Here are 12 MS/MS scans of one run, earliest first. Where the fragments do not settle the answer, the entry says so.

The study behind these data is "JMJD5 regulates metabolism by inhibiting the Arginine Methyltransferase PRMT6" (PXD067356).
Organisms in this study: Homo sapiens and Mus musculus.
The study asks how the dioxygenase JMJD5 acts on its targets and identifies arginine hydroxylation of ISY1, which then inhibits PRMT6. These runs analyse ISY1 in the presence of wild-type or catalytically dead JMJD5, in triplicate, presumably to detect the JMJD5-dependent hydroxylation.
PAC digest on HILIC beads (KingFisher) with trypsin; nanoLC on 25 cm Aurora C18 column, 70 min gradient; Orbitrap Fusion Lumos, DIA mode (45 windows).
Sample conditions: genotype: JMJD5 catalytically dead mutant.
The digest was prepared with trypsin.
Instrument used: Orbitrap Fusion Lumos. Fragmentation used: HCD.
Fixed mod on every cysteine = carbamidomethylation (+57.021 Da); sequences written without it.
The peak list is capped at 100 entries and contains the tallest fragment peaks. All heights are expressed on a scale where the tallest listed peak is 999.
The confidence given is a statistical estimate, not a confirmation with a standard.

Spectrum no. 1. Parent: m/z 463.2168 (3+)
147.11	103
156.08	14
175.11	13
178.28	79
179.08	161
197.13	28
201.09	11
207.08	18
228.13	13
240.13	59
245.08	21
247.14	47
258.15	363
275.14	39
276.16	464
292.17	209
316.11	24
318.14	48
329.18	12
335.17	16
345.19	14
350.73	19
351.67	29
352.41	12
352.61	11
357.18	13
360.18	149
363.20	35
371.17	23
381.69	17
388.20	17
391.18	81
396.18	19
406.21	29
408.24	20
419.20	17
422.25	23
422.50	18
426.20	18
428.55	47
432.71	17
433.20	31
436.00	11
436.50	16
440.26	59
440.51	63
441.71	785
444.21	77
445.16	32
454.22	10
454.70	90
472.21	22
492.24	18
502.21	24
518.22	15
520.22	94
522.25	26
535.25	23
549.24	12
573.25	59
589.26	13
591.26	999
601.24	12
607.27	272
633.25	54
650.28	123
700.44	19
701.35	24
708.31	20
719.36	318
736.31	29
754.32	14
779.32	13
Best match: no confident match

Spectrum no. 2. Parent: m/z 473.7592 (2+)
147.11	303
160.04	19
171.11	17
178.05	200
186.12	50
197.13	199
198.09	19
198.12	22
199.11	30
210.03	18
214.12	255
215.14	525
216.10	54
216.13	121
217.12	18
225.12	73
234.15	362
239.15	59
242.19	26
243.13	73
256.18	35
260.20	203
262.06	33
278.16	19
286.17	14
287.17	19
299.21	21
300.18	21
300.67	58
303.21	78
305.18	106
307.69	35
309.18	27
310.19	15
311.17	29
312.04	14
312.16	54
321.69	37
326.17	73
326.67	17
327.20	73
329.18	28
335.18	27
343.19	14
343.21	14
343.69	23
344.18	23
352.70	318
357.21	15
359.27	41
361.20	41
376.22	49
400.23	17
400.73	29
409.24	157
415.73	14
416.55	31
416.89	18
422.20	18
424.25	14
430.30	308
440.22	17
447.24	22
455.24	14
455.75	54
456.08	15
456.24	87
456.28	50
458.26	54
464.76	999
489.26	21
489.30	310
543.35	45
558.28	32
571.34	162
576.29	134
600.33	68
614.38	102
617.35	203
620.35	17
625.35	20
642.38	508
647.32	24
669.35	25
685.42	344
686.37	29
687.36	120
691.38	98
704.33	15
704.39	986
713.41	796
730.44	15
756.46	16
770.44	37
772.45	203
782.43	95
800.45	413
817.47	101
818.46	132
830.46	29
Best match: ELSQWRK
Match probability: 0.95
Precursor mass error: +0.7 ppm
Explained intensity: 47%
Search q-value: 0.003
Stretches of unproven order: none
Ion assignments: 147.11: y1, 198.09: internal-SQ-18, 215.14: a2, 216.10: internal-SQ, 225.12: b2-18, 243.13: b2, 300.67: y4-17^2, 303.21: y2, 309.18: y4^2, 311.17: internal-LSQ-18, 312.16: b3-18, 329.18: internal-LSQ, 343.19: internal-WR, 343.69: y5-18^2, 344.18: y5-17^2, 352.70: y5^2, 400.23: y6-18^2, 400.73: y6-17^2, 409.24: y6^2, 440.22: b4-18, 464.76: p-18^2, 489.30: y3, 558.28: internal-SQWR, 600.33: y4-17, 617.35: y4, 686.37: y5-18, 687.36: y5-17, 704.39: y5, 800.45: y6-17, 817.47: y6
Further peaks fit a co-eluting peptide: VRAMLAASK/2 at m/z 473.78, with 234.15: y2, 256.18: b2, 305.18: y3, 376.22: y4, 458.26: b4, 571.34: b5, 620.35: y6, 642.38: b6, 691.38: y7, 713.41: b7

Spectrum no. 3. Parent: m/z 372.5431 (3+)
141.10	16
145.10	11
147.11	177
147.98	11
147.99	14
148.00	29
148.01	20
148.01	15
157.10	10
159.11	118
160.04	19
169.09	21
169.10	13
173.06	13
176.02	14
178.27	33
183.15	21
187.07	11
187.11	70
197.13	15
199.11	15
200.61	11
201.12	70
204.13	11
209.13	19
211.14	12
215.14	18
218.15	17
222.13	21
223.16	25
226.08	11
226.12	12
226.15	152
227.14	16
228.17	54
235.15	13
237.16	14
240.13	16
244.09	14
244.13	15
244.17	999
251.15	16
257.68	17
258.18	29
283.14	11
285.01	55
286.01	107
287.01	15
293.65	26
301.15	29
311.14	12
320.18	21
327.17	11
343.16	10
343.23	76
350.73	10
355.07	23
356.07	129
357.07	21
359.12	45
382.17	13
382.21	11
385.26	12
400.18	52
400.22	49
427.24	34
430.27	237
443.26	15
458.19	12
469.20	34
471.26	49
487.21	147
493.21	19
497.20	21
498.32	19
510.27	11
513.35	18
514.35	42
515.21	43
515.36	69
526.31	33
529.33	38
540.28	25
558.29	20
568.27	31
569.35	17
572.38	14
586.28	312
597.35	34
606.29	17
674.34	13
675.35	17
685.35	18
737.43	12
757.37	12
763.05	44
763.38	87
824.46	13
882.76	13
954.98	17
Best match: no peptide assigned
Some peaks fit a peptide that may have been co-isolated: VKGDADVSVPK/3 at m/z 372.21, with 147.11: y1, 228.17: b2, 244.17: y2, 343.23: y3, 400.22: b4, 430.27: y4, 471.26: b5, 529.33: y5, 586.28: b6, 685.35: b7

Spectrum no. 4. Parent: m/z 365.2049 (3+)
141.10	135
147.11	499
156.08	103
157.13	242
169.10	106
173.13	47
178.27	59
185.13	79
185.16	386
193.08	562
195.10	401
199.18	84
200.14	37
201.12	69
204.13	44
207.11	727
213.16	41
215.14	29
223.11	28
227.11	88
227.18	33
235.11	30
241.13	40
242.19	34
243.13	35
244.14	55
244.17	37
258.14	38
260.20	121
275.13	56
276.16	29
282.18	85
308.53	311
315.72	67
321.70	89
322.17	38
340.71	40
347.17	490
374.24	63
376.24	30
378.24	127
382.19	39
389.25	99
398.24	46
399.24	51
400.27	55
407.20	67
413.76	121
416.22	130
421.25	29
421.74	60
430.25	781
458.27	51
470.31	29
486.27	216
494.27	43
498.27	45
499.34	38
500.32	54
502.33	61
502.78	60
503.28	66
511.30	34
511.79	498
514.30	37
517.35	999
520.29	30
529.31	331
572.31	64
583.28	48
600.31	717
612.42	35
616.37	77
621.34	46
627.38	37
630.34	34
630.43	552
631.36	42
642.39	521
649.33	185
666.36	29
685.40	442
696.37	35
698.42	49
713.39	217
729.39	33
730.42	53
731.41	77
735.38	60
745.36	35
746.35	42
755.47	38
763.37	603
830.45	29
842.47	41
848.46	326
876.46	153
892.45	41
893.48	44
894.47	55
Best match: AYSRLENLK
Match probability: 0.95
Precursor mass error: +0.1 ppm
Explained intensity: 24%
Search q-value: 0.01
Stretches of unproven order: S3-R4
Ion assignments: 147.11: y1, 207.11: a2, 235.11: b2, 242.19: y2-18, 260.20: y2, 374.24: y3, 399.24: internal-RLE, 407.20: internal-YSR, 421.25: y7-18^2, 421.74: y7-17^2, 430.25: y7^2, 486.27: internal-SRLE, 502.78: y8-18^2, 503.28: y4, 511.79: y8^2, 520.29: internal-YSRL, 616.37: y5, 842.47: y7-17

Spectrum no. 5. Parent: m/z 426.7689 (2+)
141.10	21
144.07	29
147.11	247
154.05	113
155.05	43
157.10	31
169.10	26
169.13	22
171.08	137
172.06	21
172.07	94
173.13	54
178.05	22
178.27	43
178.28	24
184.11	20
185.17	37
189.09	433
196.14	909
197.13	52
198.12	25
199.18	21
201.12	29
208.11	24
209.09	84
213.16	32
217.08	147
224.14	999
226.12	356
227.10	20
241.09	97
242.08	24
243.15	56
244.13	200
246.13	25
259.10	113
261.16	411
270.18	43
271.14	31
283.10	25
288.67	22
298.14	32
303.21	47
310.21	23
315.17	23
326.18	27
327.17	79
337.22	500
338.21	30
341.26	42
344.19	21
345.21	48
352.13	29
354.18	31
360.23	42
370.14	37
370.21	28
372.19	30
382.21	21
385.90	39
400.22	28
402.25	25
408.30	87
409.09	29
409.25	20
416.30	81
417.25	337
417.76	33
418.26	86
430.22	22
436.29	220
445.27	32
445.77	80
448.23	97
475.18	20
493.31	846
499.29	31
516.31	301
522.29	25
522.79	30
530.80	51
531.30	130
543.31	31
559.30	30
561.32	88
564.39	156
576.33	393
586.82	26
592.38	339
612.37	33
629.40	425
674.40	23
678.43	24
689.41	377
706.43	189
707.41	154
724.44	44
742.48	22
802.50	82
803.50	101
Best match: no confident match
Some peaks fit a peptide that may have been co-isolated: SEGNSLICLRK/3 at m/z 426.23, with 147.11: y1, 217.08: b2, 303.21: y2, 416.30: y3, 475.18: b5, 576.33: y4, 689.41: y5, 802.50: y6

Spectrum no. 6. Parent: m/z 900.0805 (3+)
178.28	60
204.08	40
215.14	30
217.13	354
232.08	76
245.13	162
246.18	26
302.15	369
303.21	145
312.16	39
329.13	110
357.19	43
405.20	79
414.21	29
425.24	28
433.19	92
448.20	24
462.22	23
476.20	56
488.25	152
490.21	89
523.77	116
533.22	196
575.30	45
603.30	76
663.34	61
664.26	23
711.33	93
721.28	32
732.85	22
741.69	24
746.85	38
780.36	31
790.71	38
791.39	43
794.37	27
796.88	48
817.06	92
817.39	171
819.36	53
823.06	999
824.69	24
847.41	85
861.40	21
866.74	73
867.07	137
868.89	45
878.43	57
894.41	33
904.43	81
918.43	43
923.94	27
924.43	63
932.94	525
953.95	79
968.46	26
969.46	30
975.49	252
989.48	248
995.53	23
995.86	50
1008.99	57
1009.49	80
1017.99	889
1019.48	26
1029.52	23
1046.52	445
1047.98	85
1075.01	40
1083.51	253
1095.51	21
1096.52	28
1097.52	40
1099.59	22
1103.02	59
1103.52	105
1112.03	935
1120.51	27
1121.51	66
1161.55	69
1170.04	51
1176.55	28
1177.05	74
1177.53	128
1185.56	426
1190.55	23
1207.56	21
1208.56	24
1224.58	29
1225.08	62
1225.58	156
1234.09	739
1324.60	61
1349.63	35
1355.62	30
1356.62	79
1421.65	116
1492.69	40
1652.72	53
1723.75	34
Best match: none found

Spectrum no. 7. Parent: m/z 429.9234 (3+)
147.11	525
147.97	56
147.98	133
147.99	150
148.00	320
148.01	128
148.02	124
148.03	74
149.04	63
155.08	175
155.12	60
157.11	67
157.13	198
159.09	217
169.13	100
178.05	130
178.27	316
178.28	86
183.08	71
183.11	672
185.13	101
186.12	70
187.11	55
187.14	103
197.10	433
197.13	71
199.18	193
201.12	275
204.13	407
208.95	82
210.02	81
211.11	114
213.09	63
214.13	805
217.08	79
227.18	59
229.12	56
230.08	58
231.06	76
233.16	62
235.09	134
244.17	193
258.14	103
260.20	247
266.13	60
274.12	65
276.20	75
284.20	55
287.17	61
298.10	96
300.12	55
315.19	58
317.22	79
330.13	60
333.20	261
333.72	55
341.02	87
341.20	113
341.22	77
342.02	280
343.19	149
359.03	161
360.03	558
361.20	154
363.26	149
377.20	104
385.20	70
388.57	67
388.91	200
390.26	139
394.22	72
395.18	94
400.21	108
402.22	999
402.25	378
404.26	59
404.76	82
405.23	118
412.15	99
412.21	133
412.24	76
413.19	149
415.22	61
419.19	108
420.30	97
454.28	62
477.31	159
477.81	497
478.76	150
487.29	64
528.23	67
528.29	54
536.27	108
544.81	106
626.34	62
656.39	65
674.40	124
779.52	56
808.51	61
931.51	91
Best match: unassigned

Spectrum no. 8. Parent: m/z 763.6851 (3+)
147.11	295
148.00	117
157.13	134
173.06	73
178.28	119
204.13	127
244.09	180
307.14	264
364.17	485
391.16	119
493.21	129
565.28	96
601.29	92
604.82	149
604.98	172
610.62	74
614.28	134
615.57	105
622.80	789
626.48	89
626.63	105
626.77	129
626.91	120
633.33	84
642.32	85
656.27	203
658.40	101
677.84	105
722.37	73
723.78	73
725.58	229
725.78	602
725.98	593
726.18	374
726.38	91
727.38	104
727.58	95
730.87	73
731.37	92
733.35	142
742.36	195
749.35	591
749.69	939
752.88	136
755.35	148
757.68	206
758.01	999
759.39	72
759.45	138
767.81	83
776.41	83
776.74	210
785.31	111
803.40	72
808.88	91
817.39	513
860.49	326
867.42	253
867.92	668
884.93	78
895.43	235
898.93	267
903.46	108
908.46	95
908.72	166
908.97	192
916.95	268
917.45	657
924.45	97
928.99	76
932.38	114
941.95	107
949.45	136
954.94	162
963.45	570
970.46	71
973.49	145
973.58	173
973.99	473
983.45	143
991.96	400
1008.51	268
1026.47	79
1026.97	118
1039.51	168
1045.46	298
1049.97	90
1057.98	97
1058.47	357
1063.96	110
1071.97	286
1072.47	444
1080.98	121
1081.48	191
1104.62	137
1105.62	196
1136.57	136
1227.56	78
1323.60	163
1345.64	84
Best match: unidentified
Some peaks fit a peptide that may have been co-isolated: RIGYLAASQSFHEGTDVIMLTTNQIRK/4 at m/z 763.15, with 147.11: y1, 658.40: y5, 759.45: y6, 860.49: y7, 973.58: y8, 1104.62: y9

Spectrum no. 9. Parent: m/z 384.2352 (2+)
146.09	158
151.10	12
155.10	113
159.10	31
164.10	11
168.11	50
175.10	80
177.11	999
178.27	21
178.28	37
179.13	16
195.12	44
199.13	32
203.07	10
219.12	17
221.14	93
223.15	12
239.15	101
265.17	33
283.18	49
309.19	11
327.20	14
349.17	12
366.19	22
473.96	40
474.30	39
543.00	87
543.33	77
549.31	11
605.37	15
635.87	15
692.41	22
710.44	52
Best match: no reliable match

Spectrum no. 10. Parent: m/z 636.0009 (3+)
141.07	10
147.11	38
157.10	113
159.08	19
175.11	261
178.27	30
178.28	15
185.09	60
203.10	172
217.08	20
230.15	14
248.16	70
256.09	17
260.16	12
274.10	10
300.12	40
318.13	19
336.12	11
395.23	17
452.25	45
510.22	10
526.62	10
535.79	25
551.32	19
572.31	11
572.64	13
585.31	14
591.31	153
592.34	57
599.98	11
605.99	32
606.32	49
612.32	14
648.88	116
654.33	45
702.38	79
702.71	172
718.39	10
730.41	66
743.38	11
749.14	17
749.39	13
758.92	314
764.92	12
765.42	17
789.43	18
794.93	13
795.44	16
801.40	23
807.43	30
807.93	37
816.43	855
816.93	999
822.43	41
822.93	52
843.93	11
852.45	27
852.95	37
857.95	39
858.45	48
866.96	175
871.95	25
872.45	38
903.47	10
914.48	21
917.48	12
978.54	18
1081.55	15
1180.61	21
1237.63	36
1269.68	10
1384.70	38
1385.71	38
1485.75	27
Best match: unassigned

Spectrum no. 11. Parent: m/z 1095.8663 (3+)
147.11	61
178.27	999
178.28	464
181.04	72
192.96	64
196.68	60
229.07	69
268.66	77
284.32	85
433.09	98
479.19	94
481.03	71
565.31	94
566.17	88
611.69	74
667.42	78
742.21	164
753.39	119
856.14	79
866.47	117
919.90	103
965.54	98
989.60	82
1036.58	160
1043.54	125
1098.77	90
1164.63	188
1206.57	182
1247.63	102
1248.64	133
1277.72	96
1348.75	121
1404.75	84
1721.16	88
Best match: no reliable match

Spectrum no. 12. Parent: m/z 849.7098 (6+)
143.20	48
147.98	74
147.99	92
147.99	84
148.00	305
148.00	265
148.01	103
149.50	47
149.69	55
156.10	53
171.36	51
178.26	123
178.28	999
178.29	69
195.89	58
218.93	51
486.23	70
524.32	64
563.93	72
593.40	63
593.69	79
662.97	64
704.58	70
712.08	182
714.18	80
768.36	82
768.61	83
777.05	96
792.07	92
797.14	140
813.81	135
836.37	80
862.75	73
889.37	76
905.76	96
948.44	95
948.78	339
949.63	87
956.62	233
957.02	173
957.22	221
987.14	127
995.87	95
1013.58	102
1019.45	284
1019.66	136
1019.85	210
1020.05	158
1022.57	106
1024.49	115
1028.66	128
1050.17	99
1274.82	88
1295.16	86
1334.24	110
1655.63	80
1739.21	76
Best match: unknown